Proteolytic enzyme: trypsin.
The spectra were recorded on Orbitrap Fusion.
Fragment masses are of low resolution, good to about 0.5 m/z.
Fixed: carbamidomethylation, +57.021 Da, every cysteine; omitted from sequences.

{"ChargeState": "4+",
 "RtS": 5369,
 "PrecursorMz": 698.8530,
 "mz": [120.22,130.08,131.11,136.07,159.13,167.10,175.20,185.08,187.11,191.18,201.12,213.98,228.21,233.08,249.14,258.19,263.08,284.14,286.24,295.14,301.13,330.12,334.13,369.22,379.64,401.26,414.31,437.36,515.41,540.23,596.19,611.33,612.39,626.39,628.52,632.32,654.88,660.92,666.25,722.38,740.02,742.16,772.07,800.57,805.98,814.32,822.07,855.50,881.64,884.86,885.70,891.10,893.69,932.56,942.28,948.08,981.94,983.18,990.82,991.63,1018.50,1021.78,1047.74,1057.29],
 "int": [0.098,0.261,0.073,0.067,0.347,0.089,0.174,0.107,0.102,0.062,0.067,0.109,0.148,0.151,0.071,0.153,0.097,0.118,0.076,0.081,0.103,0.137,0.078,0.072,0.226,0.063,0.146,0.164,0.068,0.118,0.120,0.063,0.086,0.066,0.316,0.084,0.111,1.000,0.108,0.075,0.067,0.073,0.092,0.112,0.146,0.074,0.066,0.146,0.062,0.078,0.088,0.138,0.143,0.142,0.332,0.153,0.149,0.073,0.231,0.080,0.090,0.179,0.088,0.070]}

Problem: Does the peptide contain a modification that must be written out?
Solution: Nope.

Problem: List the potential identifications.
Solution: INWVWNPPWGPDKITDDGREQLR
Posterior probability: 0.99

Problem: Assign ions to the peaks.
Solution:
159.13: imm W
175.20: y1
228.21: b2
414.31: b3
437.36: y7 2+
596.19: y15 3+
628.52: y16 3+
660.92: y17 3+
666.25: y11 2+
772.07: y13 2+
800.57: y14 2+
855.50: y7-H2O
893.69: y15 2+
942.28: y16 2+
990.82: y17 2+
1047.74: y18 2+

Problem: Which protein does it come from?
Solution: Metal-sulfur cluster biosynthetic enzyme (MSMEI_3048, I7G1B3), residues 85 to 107.

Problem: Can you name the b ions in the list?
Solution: b2 and b3.

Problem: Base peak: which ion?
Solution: m/z 660.92: y17 3+, the last 17 residues (PPWGPDKITDDGREQLR), charge 3+.